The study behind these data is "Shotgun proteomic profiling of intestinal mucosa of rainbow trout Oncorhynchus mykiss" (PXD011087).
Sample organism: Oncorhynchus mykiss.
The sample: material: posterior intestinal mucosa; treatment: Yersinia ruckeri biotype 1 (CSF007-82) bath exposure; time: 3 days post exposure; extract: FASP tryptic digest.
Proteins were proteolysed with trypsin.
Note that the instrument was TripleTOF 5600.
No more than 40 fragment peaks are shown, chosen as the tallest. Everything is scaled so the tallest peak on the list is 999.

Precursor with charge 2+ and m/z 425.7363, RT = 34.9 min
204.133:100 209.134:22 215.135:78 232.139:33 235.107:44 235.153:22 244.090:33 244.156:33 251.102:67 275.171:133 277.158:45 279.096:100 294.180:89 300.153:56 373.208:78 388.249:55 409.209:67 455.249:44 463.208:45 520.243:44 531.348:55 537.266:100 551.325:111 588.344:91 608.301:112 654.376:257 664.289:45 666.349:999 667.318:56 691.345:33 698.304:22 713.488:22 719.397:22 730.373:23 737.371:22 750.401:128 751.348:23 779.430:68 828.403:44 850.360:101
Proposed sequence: ALDYIAGK
Conf.: 0.99
Alternative assignments: none
Modified residues: none; Monoisotopic mass: 849.4596 Da; Error: -1.8 ppm; Explained intensity: 48%; Measured neutral mass: 849.458 Da; Order not fixed by the main ion series: G7-K8
Peak annotations: [(204.13, "y2"), (251.10, "int(DY-CO)"), (275.17, "y3"), (279.10, "int(DY)"), (300.15, "b3"), (388.25, "y4"), (551.33, "y5"), (666.35, "y6"), (779.43, "y7")]